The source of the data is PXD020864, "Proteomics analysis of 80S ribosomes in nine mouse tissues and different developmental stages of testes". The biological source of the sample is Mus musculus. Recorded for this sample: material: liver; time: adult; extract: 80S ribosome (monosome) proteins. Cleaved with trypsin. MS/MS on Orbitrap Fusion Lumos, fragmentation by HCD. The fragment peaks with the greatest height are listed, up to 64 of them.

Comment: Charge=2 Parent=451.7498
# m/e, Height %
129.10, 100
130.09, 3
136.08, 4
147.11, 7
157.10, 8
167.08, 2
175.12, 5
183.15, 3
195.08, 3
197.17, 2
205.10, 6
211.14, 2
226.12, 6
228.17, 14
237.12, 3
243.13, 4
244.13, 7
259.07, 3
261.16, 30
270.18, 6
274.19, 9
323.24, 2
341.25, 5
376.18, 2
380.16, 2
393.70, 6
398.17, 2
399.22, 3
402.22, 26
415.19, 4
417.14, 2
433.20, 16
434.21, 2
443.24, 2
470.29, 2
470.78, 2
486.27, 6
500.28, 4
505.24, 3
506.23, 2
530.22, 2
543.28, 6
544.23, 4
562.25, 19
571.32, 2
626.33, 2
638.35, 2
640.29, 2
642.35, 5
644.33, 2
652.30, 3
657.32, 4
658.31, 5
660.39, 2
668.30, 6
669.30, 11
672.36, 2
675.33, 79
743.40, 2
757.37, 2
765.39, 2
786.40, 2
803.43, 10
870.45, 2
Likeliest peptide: KVLEEER
Confidence in the match: toss-up, 45%
Next best: VKLEEER [long shot, 30%]
Observed mass: 901.485 Da
What each peak is for the leading candidate:
y1: 175.12
b2-NH3: 211.14
b2: 228.17
b3-H2O: 323.24
b3: 341.25
y3: 433.20
prec-NH3++: 443.24
b4: 470.29
y4: 562.25
y5-H2O: 657.32
y5-NH3: 658.31
y5: 675.33
y6-NH3: 757.37